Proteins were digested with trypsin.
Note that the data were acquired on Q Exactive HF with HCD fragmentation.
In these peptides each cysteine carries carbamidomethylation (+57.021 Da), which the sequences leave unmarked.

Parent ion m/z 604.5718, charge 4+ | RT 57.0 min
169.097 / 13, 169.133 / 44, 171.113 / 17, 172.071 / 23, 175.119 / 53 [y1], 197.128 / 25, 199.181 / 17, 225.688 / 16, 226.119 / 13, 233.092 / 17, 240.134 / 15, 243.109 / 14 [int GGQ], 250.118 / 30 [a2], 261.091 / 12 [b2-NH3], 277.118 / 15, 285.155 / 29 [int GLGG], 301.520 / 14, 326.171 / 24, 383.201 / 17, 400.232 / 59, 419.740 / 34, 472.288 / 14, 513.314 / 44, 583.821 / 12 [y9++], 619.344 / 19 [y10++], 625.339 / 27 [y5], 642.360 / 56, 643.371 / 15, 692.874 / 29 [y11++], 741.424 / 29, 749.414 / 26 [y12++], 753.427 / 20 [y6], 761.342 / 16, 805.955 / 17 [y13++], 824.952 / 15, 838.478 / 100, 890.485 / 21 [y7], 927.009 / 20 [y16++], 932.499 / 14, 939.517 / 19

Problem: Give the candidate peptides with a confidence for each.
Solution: NYDGLGGQLLFAYLHKHDVVR, high, 99%